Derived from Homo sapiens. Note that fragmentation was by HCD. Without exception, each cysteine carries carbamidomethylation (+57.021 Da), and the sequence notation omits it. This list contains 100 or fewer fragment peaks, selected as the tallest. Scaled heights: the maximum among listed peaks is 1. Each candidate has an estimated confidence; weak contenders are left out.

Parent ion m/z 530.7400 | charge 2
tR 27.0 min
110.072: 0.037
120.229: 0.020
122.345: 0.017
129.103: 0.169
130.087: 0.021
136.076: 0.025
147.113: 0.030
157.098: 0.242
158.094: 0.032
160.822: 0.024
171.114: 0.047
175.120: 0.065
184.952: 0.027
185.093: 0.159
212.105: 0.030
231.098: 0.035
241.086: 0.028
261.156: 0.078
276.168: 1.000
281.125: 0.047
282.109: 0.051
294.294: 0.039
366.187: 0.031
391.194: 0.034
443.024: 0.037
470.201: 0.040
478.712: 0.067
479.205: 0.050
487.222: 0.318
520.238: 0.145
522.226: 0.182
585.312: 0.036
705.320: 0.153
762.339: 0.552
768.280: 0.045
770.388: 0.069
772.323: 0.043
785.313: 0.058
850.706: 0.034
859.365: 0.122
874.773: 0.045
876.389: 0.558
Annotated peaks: 157.10 [a2]; 158.09 [y1-NH3]; 175.12 [y1]; 185.09 [b2]; 212.11 [internal PN]; 276.17 [y2]; 281.13 [b3-H2O]; 282.11 [b3-NH3]; 391.19 [y3]; 478.71 [y9-NH3(2+)]; 487.22 [y9(2+)]; 520.24 [y4]; 522.23 [precursor-NH3(2+)]; 705.32 [y6]; 762.34 [y7]; 768.28 [b8-NH3]; 785.31 [b8]; 859.37 [y8-NH3]; 876.39 [y8]
Top hit: SPNGGQEDTR [99%]
PTMs: none; Theoretical neutral mass: 1059.4581 Da; Intensity explained: 80%; Protein's organism: Homo sapiens